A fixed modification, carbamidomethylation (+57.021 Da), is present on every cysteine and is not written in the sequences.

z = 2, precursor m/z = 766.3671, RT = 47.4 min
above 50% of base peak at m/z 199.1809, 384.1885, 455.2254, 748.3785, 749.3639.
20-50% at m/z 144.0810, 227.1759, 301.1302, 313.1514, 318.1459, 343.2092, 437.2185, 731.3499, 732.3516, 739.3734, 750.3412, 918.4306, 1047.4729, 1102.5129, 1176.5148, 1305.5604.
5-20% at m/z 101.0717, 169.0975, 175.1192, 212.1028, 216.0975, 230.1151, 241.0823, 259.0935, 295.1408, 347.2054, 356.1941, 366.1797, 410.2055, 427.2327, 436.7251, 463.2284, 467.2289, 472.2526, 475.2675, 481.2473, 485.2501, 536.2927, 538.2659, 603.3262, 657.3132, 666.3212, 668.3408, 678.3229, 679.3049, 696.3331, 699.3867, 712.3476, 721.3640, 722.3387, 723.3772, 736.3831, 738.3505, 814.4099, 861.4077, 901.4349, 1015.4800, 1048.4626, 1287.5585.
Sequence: LIEEEGEEQQATR
Est. probability: 0.99
Other candidates: none found
Modified residues: none; Chemical formula: C62H102N18O27; Matched intensity: 22%; Protein: Nucleolar protein 10 (NOL10, E1BXP3); Location: 457-469; Neutral mass: 1530.720 Da; Order taken from the database: A11-T12
Peaks accounted for:
199.18  a2
1305.56  y11
918.43  y8
227.18  b2
1047.47  y9
1176.51  y10
175.12  y1
101.07  imm(Q)
347.21  y3
603.33  y5
475.27  y4
861.41  y7
1287.56  y11-H2O

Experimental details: Conditions of this sample: organism: Gallus gallus; fraction: high-pH fraction 7. For digestion, trypsin was used. Instrument: Q Exactive, HCD.